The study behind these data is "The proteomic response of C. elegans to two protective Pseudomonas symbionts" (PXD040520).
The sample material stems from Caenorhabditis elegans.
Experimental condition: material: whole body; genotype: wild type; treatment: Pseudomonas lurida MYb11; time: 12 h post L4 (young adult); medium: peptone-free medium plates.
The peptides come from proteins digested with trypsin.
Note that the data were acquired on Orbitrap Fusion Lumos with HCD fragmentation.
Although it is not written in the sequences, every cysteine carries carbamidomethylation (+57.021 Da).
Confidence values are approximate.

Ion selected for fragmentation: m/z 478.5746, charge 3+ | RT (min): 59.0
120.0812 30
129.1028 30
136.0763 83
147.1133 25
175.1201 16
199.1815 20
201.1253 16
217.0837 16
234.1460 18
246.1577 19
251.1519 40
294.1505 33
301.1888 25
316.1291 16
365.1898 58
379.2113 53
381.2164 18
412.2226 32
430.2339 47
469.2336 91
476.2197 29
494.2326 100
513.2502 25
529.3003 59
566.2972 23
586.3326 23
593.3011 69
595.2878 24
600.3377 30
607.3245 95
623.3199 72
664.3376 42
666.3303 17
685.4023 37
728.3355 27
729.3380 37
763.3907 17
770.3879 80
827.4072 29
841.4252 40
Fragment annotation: 147.1133 y1 +K, 294.1505 y2 +M[+15.9949], 365.1898 y3 +A, 494.2326 y4 +E, 593.3011 y5 +V, 664.3376 y6 +A, 827.4072 y7 +Y, 251.1519 b2 +LH, 379.2113 b3 +Q, 607.3245 b5 +VE, 770.3879 b6 +Y, 841.4252 b7 +A, 129.1028 y1-H2O, 301.1888 y3-CH4SO, 430.2339 y4-CH4SO, 476.2197 y4-H2O, 529.3003 y5-CH4SO, 600.3377 y6-CH4SO, 136.0763 Y immonium
Rank 1: LHQVEYAVEAM[+15.9949]K (secure)
Molecular formula: C63H100N16O20S; Monoisotopic mass: 1432.7021 Da; Precursor mass error: -0.1 ppm; Bonds covered: 9 of 11; Protein match: Proteasome subunit alpha type-1 (pas-6, O44156)